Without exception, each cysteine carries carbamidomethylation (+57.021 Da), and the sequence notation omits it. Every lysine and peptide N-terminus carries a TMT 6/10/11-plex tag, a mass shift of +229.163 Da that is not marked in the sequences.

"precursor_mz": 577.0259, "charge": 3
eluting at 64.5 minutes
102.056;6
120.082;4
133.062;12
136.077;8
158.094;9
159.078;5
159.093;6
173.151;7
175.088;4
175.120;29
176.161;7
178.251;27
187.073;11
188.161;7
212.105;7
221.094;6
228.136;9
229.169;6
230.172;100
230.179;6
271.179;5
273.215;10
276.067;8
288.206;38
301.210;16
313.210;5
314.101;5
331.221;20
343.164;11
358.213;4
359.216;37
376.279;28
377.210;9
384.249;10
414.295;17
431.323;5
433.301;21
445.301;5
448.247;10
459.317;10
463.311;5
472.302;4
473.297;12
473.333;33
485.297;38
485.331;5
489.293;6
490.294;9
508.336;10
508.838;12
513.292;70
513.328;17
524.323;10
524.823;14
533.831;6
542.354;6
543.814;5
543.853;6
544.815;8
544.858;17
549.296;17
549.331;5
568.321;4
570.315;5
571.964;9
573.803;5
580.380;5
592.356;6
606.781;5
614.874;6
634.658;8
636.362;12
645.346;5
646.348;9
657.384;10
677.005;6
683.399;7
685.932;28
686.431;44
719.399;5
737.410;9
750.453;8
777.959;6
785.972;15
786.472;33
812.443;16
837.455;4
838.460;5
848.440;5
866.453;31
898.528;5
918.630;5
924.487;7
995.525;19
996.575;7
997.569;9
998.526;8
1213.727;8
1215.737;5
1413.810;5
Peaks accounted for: {"y1 +K": 376.28, "y2 +P": 473.33, "y4++ +SK": 459.32, "y6++ +LE": 580.38, "y8++ +PN": 685.93, "b1 +E": 359.22, "b3 +PN": 570.32, "b4 +L": 683.40, "b5 +E": 812.44, "a1": 331.22, "imm E": 102.06, "cleaved tag": 230.17, "y8++ isotope": 686.43}
Match: EPNLESKPK (0.98)
Modified residues: only the fixed ones
Measured neutral mass: 1728.056 Da
Order not shown by the fragments: P2-N3, S6-K7

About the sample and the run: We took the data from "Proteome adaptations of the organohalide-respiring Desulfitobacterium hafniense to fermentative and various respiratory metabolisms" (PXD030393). Sample: Desulfitobacterium hafniense DCB-2. Sample details: strain: DCB-2; material: cells; extract: OFF-Gel peptide fraction; fraction: 06. enzyme=trypsin. MS2 spectra: HCD, acquired on Orbitrap Fusion Lumos.